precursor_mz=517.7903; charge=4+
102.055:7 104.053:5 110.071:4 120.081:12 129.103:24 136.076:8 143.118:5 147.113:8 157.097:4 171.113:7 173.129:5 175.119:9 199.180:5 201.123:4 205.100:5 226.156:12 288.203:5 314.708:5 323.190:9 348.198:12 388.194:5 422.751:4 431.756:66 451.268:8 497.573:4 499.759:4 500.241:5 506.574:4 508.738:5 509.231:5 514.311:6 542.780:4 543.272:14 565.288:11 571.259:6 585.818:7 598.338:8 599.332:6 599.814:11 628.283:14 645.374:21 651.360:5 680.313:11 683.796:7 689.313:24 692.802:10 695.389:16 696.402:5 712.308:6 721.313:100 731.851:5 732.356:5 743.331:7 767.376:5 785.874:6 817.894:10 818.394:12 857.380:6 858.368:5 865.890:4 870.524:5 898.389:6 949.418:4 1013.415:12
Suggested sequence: RVRN[Deamidated]DLENSLPKPYLPR
Match confidence: 25%
Competing matches: RVRNDLEN[Deamidated]SLPKPYLPR (prob. 20%)
Measured neutral mass: 2067.132 Da
Labelled peaks under the best match:
102.055 7 imm E
104.053 5 unknown
110.071 4 unknown
120.081 12 b2-NH3^2
129.103 24 unknown
136.076 8 imm Y
143.118 5 unknown
147.113 8 unknown
157.097 4 unknown
171.113 7 unknown
173.129 5 unknown
175.119 9 y1
199.180 5 unknown
201.123 4 unknown
205.100 5 unknown
226.156 12 unknown
288.203 5 unknown
314.708 5 unknown
323.190 9 y5^2
348.198 12 unknown
388.194 5 unknown
422.751 4 unknown
431.756 66 unknown
451.268 8 unknown
497.573 4 unknown
499.759 4 b8^2
500.241 5 unknown
506.574 4 unknown
508.738 5 unknown
509.231 5 unknown
514.311 6 unknown
542.780 4 unknown
543.272 14 b9^2
565.288 11 unknown
571.259 6 unknown
585.818 7 unknown
598.338 8 unknown
599.332 6 unknown
599.814 11 b10^2
628.283 14 unknown
645.374 21 y5
651.360 5 unknown
680.313 11 unknown
683.796 7 unknown
689.313 24 unknown
692.802 10 unknown
695.389 16 unknown
696.402 5 unknown
712.308 6 unknown
721.313 100 unknown
731.851 5 unknown
732.356 5 unknown
743.331 7 unknown
767.376 5 unknown
785.874 6 unknown
817.894 10 unknown
818.394 12 unknown
857.380 6 unknown
858.368 5 unknown
865.890 4 unknown
870.524 5 y7
898.389 6 unknown
949.418 4 unknown
1013.415 12 unknown

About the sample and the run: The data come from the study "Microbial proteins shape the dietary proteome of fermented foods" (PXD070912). Sample conditions: material: tempeh; extract: SDS lysate, S-Trap tryptic peptides. Proteins were subjected to digestion with trypsin. Fragmentation by HCD; spectra measured on Orbitrap Exploris 480.